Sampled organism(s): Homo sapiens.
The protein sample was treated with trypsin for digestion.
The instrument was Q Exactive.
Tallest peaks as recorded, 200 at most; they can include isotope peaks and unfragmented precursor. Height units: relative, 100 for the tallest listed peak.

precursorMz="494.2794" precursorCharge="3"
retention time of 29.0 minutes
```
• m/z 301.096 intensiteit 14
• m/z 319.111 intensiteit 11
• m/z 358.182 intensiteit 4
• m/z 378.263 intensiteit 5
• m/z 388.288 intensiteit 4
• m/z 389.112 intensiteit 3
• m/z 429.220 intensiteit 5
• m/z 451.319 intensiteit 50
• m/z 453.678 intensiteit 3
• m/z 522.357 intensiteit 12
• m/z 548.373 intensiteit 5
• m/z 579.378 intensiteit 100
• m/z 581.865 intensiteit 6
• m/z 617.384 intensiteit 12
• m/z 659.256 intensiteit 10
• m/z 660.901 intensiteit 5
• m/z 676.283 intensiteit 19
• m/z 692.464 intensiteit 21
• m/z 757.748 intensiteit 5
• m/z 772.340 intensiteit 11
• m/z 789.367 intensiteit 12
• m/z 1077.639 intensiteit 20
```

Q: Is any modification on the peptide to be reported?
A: Yes. Present: carbamidomethylation on C1 and a TMTpro tag on K11.

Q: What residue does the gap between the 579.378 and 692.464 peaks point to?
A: Observed 113.086, residue mass 113.084, matched to leucine or isoleucine (L/I).

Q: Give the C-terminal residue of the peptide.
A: Residue: lysine (K).

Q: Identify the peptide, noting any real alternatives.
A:
* C(cam)SASNRIIGAK(tmtpro) (99%)

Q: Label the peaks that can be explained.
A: 579.378 = y(3), 451.319 = y(1), 692.464 = y(4), 676.283 = b(6), 301.096 = b(3)-H2O, 617.384 = y(9)++, 789.367 = b(7), 522.357 = y(2), 772.340 = b(7)-NH3, 319.111 = b(3), 659.256 = b(6)-NH3, 581.865 = y(8)++, 429.220 = ASNR internal, 660.901 = y(10)++, 358.182 = SNR internal

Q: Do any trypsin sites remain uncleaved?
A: 1, located after R6.

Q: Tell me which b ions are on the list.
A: b3, b6 and b7.

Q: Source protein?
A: Small ribosomal subunit protein eS21 (RPS21, P63220), residues 17 to 27.

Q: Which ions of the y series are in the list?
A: y1, y2, y3, y4, y8, y9 and y10.